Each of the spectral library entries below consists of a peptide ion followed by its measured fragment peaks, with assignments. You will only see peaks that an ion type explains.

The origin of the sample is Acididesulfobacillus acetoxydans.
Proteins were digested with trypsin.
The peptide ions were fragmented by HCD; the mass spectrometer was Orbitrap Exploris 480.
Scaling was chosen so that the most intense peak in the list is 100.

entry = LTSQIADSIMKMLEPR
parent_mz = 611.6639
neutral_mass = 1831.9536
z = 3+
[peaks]
101.072 -> 33 immonium Q / 102.056 -> 22 immonium E
175.120 -> 26 y1 / 187.145 -> 79 a2
197.130 -> 14 b2-H2O / 201.125 -> 24 internal SI
215.141 -> 53 b2 / 216.100 -> 71 internal SQ
272.174 -> 100 y2 / 329.184 -> 17 internal SQI
430.231 -> 13 b4 / 514.301 -> 18 y4
552.801 -> 31 y9^2 / 645.345 -> 48 y5
645.836 -> 52 y11^2 / 646.336 -> 78 y11^2 isotope
702.378 -> 62 y12^2 / 757.897 -> 34 y13-NH3^2
766.415 -> 23 y13^2 / 773.438 -> 30 y6
809.918 -> 75 y14^2 / 810.419 -> 82 y14^2 isotope
860.447 -> 37 y15^2 / 904.481 -> 57 y7
1104.592 -> 19 y9 / 1219.626 -> 32 y10
1290.670 -> 42 y11
Probability: 99%

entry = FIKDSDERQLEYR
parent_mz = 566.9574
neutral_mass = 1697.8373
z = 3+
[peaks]
120.081 -> 42 immonium F / 136.076 -> 3 immonium Y
175.120 -> 11 y1 / 233.166 -> 44 a2
244.131 -> 9 b4-NH3^2 / 261.160 -> 5 b2
338.184 -> 23 y2 / 432.738 -> 4 y6^2
446.191 -> 5 internal KDSD / 480.238 -> 15 y11^3
488.262 -> 3 y7-H2O^2 / 497.262 -> 50 y7^2
598.291 -> 25 y9^2 / 647.290 -> 3 y10-NH3^2
655.806 -> 42 y10^2 / 706.337 -> 5 b6
708.368 -> 5 y5 / 710.852 -> 4 y11-H2O^2
711.338 -> 9 y11-NH3^2 / 719.853 -> 100 y11^2
776.399 -> 15 y12^2
Probability: 99%

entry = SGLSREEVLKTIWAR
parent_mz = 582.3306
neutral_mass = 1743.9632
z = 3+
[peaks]
175.120 -> 55 y1 / 246.158 -> 32 y2
432.236 -> 26 y3 / 545.323 -> 33 y4
576.662 -> 30 p-NH3^3 / 628.358 -> 25 y5-H2O
646.371 -> 69 y5 / 744.414 -> 100 y12^2
858.439 -> 50 b8 / 971.535 -> 37 b9
Probability: 99%